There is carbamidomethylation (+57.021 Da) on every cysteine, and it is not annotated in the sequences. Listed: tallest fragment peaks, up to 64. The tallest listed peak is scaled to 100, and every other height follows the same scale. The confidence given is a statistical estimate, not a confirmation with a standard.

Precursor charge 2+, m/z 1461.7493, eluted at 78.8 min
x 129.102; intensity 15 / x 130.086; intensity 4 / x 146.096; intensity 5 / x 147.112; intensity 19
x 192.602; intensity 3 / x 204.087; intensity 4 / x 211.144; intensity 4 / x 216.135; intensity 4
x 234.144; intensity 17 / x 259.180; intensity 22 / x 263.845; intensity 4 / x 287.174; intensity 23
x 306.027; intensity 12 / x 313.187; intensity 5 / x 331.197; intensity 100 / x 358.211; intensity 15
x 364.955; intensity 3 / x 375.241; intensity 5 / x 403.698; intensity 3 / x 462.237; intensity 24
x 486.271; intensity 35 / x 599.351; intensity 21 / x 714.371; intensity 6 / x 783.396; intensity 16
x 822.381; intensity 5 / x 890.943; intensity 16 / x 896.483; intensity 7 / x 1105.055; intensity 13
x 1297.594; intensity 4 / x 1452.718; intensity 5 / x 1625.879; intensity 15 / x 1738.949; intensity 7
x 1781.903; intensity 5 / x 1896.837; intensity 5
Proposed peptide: [+26.0157]-IFAQLDSIIDDRVILSSSTSCLMPSK
Probability: 0.90
Mods: an acetaldehyde adduct on the N-terminus | Monoisotopic mass: 2921.4878 Da | Intensity explained: 88% | Bonds covered: 13 of 25 | Protein match: Lambda-crystallin homolog (CRYL1, Q9Y2S2) | Species: Homo sapiens | Neutral mass: 2921.484 Da | Residues the ladder does not order: I1-F2, S7-D10, D11-I14, S16-T19, S20-L22
Identified fragments: 129.10 is y1-H2O+, 130.09 is y1-NH3+, 147.11 is y1+, 216.14 is y2-H2O+, 234.14 is y2+, 259.18 is a2+, 287.17 is b2+, 313.19 is y3-H2O+, 331.20 is y3+, 358.21 is b3+, 462.24 is y4+, 486.27 is b4+, 599.35 is b5+, 714.37 is b6+, 783.40 is b7-H2O+, 822.38 is y7+, 890.94 is y16++, 896.48 is b8-H2O+, 1105.06 is y20++, 1297.59 is y12+, 1452.72 is precursor-H2O++, 1625.88 is b14+, 1738.95 is b15+

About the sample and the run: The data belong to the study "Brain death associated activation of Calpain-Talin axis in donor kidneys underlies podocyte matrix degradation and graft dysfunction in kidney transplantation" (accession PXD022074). The sample is from Homo sapiens. Conditions of this sample: run type: fraction series; material: kidney cortex biopsy, pooled; fraction: gel slice 16. Proteins were subjected to digestion with trypsin. Acquisition was done on Q Exactive HF.